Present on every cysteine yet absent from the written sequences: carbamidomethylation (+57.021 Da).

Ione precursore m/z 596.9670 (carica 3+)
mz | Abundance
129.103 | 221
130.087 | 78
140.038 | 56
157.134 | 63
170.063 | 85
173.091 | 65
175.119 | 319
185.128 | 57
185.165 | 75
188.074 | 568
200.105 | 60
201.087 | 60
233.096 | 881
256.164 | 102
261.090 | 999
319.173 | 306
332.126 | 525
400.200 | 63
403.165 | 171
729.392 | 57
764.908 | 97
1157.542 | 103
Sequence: MEAALVGEDGRLVEGSR
Conf.: 90%
Precursor mass error: -2.5 ppm; Observed mass: 1787.879 Da; Stretches of unproven order: M1-E2, L5-E14, G15-S16
Peaks accounted for: 157.13 -> int AL-CO, 173.09 -> int EA-CO, 175.12 -> y1, 185.13 -> int AL, 201.09 -> int EA, 233.10 -> a2, 256.16 -> int AAL, 261.09 -> b2, 319.17 -> y3, 332.13 -> b3, 403.17 -> b4, 729.39 -> y14(2+), 764.91 -> y15(2+)

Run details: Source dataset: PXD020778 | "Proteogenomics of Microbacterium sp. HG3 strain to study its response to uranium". Organism of origin: Microbacterium sp. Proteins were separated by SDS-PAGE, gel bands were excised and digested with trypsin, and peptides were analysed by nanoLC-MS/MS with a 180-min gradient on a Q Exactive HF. Proteins were subjected to digestion with trypsin. For these measurements the instrument was Q Exactive HF.